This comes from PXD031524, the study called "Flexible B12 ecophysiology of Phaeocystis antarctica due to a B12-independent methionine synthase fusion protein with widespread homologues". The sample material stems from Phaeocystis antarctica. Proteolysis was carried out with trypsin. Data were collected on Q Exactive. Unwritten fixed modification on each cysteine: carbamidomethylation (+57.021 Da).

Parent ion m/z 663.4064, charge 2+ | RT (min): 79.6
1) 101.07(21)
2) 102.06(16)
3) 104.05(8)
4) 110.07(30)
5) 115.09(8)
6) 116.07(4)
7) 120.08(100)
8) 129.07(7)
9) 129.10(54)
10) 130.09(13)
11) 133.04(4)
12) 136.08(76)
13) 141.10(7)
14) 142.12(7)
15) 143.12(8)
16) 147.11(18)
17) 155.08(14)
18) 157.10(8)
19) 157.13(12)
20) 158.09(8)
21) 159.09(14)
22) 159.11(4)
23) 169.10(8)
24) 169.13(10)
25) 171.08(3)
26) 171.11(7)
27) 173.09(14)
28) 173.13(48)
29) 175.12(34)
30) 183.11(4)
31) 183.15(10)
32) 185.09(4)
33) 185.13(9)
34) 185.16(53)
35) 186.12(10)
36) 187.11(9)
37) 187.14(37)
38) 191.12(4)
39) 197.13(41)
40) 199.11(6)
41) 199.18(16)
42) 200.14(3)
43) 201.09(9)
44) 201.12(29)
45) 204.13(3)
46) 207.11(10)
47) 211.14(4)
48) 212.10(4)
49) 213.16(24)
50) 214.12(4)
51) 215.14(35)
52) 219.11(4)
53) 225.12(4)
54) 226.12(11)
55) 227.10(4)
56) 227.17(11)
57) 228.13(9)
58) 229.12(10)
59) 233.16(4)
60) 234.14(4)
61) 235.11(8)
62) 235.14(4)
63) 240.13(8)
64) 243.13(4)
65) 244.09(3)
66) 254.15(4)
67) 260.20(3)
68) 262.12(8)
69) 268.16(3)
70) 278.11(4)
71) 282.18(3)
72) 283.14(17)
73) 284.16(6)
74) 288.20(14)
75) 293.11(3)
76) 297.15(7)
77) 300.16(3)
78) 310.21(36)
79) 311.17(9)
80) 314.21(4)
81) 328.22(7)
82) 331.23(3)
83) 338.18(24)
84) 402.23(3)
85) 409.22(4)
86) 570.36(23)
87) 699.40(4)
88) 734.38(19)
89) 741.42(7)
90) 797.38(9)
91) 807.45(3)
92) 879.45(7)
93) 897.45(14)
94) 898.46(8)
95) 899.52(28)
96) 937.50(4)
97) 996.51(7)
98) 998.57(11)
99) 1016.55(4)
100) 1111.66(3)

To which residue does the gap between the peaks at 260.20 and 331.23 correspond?
For a gap of 71.03, the match is alanine (A), with residue mass 71.04.

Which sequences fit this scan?
ITLVSLEPAAALK
Probability correct: 0.99

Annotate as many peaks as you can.
imm. E 102.06; y1-H2O 129.10; y1-NH3 130.09; y1 147.11; a2 187.14; b2-H2O 197.13; b2 215.14; y2 260.20; b3-H2O 310.21; y3-NH3 314.21; b3 328.22; y3 331.23; y6 570.36; y7 699.40; y9 899.52; y11 1111.66